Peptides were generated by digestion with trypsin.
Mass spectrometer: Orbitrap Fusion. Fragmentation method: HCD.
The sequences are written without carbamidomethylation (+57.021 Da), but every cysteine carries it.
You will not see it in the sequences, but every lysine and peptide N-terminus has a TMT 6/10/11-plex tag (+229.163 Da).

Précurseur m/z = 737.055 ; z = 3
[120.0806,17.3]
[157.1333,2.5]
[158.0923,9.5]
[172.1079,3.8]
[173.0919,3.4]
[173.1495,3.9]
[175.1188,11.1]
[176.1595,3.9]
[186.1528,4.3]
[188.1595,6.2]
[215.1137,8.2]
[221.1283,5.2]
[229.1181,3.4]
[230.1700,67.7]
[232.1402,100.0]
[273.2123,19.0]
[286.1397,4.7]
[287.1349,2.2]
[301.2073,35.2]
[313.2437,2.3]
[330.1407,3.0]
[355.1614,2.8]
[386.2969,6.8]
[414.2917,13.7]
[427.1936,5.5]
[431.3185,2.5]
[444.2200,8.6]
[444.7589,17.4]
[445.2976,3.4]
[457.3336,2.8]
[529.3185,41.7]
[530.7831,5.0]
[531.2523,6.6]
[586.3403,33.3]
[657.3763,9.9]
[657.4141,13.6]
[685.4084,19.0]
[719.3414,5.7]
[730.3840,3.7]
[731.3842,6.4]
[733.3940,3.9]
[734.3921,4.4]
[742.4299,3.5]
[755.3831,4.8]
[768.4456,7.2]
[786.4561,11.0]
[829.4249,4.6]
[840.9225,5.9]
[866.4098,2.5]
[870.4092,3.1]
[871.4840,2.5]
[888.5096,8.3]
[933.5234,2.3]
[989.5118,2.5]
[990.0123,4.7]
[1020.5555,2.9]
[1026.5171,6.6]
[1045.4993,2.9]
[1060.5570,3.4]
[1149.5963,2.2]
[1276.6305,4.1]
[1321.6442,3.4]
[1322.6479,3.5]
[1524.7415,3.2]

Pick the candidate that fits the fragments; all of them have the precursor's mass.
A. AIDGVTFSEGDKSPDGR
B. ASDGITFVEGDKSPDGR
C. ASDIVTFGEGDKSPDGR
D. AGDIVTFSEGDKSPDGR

Option A.

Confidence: very high
Annotated peaks: y1+ = 175.12 | y2+ = 232.14 | y4+ = 444.22 | y5+ = 531.25 | y6+ = 888.51 | y6++ = 444.76 | y8+ = 1060.56 | y8++ = 530.78 | y10+ = 1276.63 | y12+ = 1524.74 | y14++ = 840.92 | b1+ = 301.21 | b2+ = 414.29 | b3+ = 529.32 | b4+ = 586.34 | b5+ = 685.41 | b6+ = 786.46 | b7+ = 933.52 | b8+ = 1020.56 | b9+ = 1149.60 | b11+ = 1321.64 | b15++ = 989.51 | y1-NH3+ = 158.09 | y2-NH3+ = 215.11 | y3-NH3+ = 330.14 | y4-NH3+ = 427.19 | y6-NH3+ = 871.48 | b6-H2O+ = 768.45 | a1+ = 273.21 | a2+ = 386.30 | a5+ = 657.41 | precursor-NH3+++ = 731.38 | int(ID) = 229.12 | int(IDG) = 286.14 | int(KS) = 445.30 | int(DKSP) = 657.38 | Imm-F = 120.08 | intact tag = 230.17 | b15++ isotope = 990.01 | b11+ isotope = 1322.65